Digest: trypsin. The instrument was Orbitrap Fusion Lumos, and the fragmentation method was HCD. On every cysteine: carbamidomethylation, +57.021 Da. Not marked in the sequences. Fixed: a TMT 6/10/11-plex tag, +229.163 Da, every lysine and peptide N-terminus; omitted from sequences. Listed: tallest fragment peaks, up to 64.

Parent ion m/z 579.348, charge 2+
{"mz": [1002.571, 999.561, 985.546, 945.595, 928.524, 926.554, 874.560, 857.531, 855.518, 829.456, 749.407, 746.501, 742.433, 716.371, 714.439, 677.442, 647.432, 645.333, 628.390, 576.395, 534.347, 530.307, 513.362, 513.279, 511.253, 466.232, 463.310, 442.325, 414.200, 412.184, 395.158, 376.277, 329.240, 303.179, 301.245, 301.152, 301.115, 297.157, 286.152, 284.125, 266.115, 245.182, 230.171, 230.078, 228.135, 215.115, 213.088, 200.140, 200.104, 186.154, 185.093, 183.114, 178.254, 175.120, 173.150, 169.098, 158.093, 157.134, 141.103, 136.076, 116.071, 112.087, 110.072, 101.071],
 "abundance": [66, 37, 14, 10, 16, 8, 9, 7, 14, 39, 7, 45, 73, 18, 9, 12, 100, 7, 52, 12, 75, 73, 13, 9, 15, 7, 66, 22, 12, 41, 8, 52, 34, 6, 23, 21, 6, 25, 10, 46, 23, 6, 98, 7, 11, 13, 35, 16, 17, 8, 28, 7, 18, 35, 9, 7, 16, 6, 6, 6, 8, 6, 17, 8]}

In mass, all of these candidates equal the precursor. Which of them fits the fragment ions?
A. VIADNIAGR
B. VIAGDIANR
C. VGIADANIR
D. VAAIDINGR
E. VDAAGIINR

Option A.

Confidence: 99%
Assignments: 112.087 [imm(R-NH3)]; 158.093 [y1-NH3+]; 175.120 [y1+]; 215.115 [y2-NH3+]; 230.171 [cleaved tag]; 286.152 [y3-NH3+]; 301.115 [int. ADN]; 301.245 [a1+]; 303.179 [y3+]; 329.240 [b1+]; 414.200 [int. IADN]; 442.325 [b2+]; 513.279 [y5-NH3+]; 513.362 [b3+]; 530.307 [y5+]; 628.390 [b4+]; 645.333 [y6+]; 714.439 [a5+]; 716.371 [y7+]; 742.433 [b5+]; 829.456 [y8+]; 855.518 [b6+]; 926.554 [b7+]